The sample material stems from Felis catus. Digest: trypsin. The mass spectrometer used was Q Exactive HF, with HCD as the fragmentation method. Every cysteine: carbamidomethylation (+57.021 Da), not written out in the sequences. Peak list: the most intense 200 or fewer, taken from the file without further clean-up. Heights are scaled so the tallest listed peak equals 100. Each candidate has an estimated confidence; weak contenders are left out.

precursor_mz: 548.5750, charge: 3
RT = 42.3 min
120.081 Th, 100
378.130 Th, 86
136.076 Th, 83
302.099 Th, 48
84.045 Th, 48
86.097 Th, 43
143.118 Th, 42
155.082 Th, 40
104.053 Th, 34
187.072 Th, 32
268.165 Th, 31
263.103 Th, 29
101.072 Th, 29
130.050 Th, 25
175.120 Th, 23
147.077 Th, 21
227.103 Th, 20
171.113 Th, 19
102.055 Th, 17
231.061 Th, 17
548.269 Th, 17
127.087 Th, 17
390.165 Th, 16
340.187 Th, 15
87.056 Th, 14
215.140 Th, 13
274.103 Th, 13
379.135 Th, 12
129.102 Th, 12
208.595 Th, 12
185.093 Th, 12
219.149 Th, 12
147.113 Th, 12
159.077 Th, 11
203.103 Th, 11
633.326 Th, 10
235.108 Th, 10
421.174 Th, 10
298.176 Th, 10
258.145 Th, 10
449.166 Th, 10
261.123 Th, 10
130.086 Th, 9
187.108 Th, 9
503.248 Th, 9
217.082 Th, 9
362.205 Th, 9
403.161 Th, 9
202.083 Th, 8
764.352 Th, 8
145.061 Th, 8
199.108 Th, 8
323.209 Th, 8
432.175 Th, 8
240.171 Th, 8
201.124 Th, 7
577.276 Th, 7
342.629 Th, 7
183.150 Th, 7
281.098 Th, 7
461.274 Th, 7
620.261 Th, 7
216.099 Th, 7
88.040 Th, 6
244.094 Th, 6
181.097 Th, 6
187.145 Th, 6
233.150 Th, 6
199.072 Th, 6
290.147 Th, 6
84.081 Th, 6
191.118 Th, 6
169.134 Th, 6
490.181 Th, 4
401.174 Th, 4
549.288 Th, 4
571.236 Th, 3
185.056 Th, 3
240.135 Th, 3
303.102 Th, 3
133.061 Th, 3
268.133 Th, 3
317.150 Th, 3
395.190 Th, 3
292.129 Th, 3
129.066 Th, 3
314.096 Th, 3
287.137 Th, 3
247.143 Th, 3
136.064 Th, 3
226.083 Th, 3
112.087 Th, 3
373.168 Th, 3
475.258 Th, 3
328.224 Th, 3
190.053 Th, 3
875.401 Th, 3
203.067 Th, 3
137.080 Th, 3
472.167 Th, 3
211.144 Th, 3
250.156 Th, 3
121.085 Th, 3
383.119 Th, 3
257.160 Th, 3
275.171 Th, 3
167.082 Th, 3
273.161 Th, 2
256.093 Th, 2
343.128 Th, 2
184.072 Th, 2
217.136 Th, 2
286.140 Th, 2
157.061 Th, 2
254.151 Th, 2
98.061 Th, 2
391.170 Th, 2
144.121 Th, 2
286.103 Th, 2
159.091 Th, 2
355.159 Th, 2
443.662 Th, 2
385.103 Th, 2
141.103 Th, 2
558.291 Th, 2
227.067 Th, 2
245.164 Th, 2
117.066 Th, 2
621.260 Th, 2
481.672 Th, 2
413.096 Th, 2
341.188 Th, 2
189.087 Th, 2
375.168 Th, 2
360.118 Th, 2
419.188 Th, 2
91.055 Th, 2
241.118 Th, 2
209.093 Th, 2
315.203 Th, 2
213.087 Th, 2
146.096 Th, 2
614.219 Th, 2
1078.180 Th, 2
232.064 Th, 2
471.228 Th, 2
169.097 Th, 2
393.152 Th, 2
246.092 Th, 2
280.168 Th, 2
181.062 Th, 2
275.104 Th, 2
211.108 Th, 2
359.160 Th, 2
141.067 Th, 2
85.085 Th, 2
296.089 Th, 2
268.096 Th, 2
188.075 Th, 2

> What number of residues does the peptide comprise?
A total of 15 residues.

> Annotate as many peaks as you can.
147.11 y1 +K, 275.17 y2 +Q, 362.21 y3 +S, 461.27 y4 +V, 633.33 y6 +GD, 764.35 y7 +M, 145.06 b2 +SG, 274.10 b3 +E, 490.18 b5 +SE, 129.10 y1-H2O, 130.09 y1-NH3, 257.16 y2-H2O, 258.15 y2-NH3, 558.29 y5-H2O, 875.40 y8-NH3, 256.09 b3-H2O, 472.17 b5-H2O, 571.24 b6-H2O, 117.07 a2, 84.05 imm E-H2O, 84.08 imm K-NH3, 88.04 imm D, 101.07 imm Q, 102.06 imm E, 104.05 imm M, 136.08 imm Y, 137.08 imm Y M+1, 275.10 b3 M+1

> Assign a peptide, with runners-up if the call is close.
1. SGESEVYQMGDVSQK | 0.99

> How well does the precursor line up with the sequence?
The deviation from the calculated m/z of 548.5788 is -6.9 ppm.

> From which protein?
Single-stranded DNA-binding protein, mitochondrial (SSBP1, A0ABI7YWW2), residues 67 to 81.

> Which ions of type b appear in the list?
b2, b3 and b5.